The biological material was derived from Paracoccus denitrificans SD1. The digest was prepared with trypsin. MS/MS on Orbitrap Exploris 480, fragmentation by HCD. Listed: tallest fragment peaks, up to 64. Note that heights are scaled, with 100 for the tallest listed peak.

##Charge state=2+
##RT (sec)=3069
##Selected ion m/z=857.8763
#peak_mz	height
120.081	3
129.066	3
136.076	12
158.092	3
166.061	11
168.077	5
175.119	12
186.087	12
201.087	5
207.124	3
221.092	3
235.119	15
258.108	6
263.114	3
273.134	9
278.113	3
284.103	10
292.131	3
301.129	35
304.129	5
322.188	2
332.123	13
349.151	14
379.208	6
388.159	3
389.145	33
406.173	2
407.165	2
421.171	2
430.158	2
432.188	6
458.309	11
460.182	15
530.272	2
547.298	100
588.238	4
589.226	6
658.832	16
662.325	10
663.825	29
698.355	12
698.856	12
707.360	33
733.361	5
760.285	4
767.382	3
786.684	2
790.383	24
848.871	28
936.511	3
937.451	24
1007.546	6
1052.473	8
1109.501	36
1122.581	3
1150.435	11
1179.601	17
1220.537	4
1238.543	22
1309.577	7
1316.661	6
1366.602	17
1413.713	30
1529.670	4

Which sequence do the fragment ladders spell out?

The 2+ precursor at m/z 857.8763 corresponds to a neutral mass of 1713.738 Da.

y ladder, read from the C-terminal end, beginning with water plus a proton (19.018):
y1 175.119: +156.101 = R
y2 322.188: +147.069 = F
y3 379.208: +57.020 = G
y5 547.298: +168.090 = a gap consistent with A + P
y6 662.325: +115.027 = D
y7 733.361: +71.036 = A
y8 790.383: +57.022 = G
y9 937.451: +147.068 = F
y10 1052.473: +115.022 = D
y11 1109.501: +57.028 = G
y12 1238.543: +129.042 = E
y13 1309.577: +71.034 = A
y14 1366.602: +57.025 = G
y15 1529.670: +163.068 = Y
Between the last y ion and the whole peptide (MH+): 185.08 = a gap consistent with A + N, or G + Q

b series, N-terminal residue first, counted from a proton (1.007):
b2 186.087: +185.080 = a gap consistent with A + N, or G + Q
b3 349.151: +163.064 = Y
b4 406.173: +57.022 = G

Result: [gap 185.080]YGAEGDFGAD[gap 168.090]GFR, incomplete where a mass is shown.

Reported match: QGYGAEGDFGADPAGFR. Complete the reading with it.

QG weighs 185.080, for the gap of 185.080.
PA weighs 168.090, for the gap of 168.090.
Total: 1713.738 Da calculated, 1713.738 Da from the precursor.

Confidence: firm
Fragment matches: 547.298 = y5 | 1109.501 = y11 | 389.145 = b4-NH3 | 848.871 = parent-H2O 2+ | 790.383 = y8 | 937.451 = y9 | 1238.543 = y12 | 1366.602 = y14 | 460.182 = b5-NH3 | 349.151 = b3 | 332.123 = b3-NH3 | 136.076 = Imm-Y | 186.087 = b2 | 175.119 = y1 | 1150.435 = b12-H2O | 662.325 = y6 | 1052.473 = y10 | 1309.577 = y13 | 379.208 = y3 | 589.226 = b6-NH3 | 258.108 = internal-GAE | 733.361 = y7 | 201.087 = internal-AE | 168.077 = b2-H2O | 1529.670 = y15 | 760.285 = b8-H2O | 588.238 = b6-H2O | 1220.537 = y12-H2O | 129.066 = internal-GA | 388.159 = b4-H2O | 120.081 = Imm-F | 221.092 = internal-GY | 292.131 = internal-YGA | 158.092 = a2 | 278.113 = internal-GYG | 406.173 = b4 | 530.272 = y5-NH3 | 421.171 = internal-YGAE | 322.188 = y2